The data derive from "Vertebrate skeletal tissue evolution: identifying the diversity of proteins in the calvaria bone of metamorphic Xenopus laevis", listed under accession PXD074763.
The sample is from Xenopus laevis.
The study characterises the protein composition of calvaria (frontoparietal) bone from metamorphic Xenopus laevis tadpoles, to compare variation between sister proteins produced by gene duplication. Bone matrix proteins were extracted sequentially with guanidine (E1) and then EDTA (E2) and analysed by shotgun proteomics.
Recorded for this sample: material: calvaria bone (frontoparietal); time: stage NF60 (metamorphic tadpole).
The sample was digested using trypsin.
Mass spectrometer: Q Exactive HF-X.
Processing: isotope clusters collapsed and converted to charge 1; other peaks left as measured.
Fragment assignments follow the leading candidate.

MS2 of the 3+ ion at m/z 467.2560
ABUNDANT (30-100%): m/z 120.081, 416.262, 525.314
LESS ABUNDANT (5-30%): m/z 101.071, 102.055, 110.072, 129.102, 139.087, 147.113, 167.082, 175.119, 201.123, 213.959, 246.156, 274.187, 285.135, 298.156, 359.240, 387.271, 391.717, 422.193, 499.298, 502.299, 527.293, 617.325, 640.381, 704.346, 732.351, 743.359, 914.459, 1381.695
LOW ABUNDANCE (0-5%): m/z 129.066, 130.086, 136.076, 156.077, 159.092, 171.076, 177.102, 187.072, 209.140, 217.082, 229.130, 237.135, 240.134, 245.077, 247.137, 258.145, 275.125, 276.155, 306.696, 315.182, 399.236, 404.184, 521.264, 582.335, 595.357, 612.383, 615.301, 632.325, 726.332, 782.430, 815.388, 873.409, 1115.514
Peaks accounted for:
Imm-Q: 101.071
Imm-E: 102.055
y1-H2O: 129.102
y1-NH3: 130.086
y1: 147.113
y2-H2O: 258.145
y2: 276.155
b3: 399.236
a4: 499.298
b4: 527.293
a5: 612.383
y5-NH3: 615.301
y5: 632.325
b5: 640.381
y6-NH3: 743.359
Hits: {"LREQIQQEVEK": 0.90}
Modifications: none
Elemental formula: C59H102N18O21
Theoretical neutral mass: 1398.7467 Da
Mass error: -0.4 ppm
Explained intensity: 22%
Bond coverage: 6 of 10
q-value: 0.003
Neutral mass: 1398.746 Da